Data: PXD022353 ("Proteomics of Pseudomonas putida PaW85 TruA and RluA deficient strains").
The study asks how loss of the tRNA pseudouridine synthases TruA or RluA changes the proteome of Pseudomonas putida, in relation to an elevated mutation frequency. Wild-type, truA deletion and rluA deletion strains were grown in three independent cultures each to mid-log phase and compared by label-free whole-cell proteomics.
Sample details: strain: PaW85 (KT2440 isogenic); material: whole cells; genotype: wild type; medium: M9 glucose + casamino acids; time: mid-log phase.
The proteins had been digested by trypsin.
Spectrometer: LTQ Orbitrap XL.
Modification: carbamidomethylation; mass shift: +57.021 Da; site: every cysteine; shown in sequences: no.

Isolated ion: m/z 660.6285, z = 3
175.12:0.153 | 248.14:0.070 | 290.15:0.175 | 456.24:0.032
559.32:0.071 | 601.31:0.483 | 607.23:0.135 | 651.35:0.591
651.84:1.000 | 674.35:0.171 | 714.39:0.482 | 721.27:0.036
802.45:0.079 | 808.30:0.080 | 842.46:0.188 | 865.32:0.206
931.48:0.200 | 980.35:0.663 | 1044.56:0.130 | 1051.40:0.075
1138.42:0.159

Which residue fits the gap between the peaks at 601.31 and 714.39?
Taking the difference yields 113.08, in agreement with leucine or isoleucine (L/I), residue mass 113.08.

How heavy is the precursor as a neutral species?
From (m/z − 1.00728) × 3 we get 1978.864 Da.

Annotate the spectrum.
y1: 175.12
y2: 290.15
b8-18^2: 456.24
b5: 601.31
y5: 607.23
b6: 714.39
y6: 721.27
y7: 808.30
b7: 842.46
y8: 865.32
y9: 980.35
y10: 1051.40
y11: 1138.42

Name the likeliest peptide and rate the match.
MRELALQSAN(+0.98)GSNSDDDR [99%]

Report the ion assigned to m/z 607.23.
The ion observed at m/z 607.23 is y5. It represents the last 5 residues (SDDDR), charge 1+.

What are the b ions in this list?
b5, b6 and b7.

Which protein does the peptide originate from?
Flagellin (fliC, Q88ES5), residues 92 to 109.

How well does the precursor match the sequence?
We calculate m/z 660.6290, so the error is -0.7 ppm.